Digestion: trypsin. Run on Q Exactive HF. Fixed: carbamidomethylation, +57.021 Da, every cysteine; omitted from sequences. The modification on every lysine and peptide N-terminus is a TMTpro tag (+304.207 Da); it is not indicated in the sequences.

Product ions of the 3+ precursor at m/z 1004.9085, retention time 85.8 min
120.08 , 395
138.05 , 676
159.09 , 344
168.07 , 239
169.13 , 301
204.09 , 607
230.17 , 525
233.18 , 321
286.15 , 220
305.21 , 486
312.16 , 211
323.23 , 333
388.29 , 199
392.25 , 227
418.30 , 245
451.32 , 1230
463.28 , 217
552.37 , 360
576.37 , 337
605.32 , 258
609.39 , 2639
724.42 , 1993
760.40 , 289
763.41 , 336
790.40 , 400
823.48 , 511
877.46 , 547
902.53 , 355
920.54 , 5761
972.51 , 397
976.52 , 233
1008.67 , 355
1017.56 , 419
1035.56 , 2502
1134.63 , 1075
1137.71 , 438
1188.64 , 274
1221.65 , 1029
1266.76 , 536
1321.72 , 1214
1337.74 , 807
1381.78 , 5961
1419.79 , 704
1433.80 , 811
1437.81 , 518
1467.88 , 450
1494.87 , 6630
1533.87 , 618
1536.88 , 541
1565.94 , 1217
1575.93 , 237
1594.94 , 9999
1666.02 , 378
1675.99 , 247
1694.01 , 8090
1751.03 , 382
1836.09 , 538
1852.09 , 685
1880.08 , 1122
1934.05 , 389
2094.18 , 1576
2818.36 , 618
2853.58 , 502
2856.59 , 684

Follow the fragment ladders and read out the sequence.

Converting the precursor at m/z 1004.9085 (3+) to neutral mass gives 3011.704 Da.

y ions: C-terminus first, starting mass water plus a proton (19.018):
y1 451.32: +432.30 = K(+304.21)
y2 552.37: +101.05 = T
y3 609.39: +57.02 = G
y4 724.42: +115.03 = D
y5 823.48: +99.06 = V
y6 920.54: +97.06 = P
y7 1035.56: +115.02 = D
y8 1134.63: +99.07 = V
y10 1419.79: +285.16 = a gap consistent with E + R, or V + W
The gap from the last y ion to the whole peptide (MH+) is 1592.92, which corresponds to a gap that this step does not resolve

b ions read from the N-terminal end; the starting point is a proton (1.007):
b1 392.25: +391.24 = S with the terminal +304.21
b2 463.28: +71.03 = A
b3 576.37: +113.09 = L/I
b4 1008.67: +432.30 = K(+304.21)
b5 1137.71: +129.04 = E
b6 1266.76: +129.05 = E
b7 1381.78: +115.02 = D
b8 1494.87: +113.09 = L/I

The complement of y 1419.79 lies 99.06 from b 1494.87: V

Sequence with mass gaps: SALKEEDLV[gap 285.16]VDPVDGTK. L is written for L/I.

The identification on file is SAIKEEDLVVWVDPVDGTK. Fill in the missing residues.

285.16 Da is VW, whose residues add up to 285.148.
Its calculated mass is 3011.700 Da, and the precursor gives 3011.704.

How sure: secure, 99%
Peak assignments:
159.09	immonium W
286.15	int(VW)
305.21	intact tag
312.16	int(VDP)
392.25	b_1
451.32	y_1
463.28	b_2
552.37	y_2
576.37	b_3
609.39	y_3
724.42	y_4
823.48	y_5
902.53	y_6-H2O
920.54	y_6
1008.67	b_4
1017.56	y_7-H2O
1035.56	y_7
1134.63	y_8
1137.71	b_5
1266.76	b_6
1381.78	b_7
1419.79	y_10
1494.87	b_8
1575.93	b_9-H2O